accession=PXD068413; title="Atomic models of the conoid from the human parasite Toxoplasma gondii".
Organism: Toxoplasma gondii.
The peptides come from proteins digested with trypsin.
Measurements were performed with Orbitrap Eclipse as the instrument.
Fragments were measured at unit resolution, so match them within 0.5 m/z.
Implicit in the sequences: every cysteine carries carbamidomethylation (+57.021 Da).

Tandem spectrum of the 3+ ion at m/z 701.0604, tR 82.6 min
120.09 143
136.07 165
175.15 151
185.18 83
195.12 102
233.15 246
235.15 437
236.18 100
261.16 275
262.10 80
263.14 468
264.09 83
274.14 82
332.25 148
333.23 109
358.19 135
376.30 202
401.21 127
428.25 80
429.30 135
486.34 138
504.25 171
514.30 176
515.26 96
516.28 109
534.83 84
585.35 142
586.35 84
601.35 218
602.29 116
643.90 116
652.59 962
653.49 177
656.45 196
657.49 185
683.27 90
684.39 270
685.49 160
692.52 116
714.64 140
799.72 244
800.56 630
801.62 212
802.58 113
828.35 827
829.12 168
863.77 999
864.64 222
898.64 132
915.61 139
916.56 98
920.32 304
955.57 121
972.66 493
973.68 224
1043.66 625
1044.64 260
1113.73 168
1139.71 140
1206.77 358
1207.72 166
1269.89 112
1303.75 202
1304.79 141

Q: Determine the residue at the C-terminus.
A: R (arginine).

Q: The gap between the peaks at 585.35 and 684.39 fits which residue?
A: Between the peaks lies a gap of 99.04, matching valine (V), for which the residue mass is 99.07.

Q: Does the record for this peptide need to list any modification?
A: None to report.

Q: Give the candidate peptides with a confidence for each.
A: DFLAGGISAGVSKTIVAPIER - confident, 99%

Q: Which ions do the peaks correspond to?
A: 175.15 [y1], 514.30 [y4], 585.35 [y5], 684.39 [y6], 898.64 [y8], 1113.73 [y10], 1269.89 [y12], 714.64 [y14^2], 799.72 [y16^2], 828.35 [y17^2], 863.77 [y18^2], 920.32 [y19^2], 263.14 [b2], 376.30 [b3], 504.25 [b5], 652.59 [b14^2], 358.19 [b3-18], 429.30 [b4-18], 656.45 [b7-18], 643.90 [b14-18^2], 235.15 [a2], 120.09 [imm. F]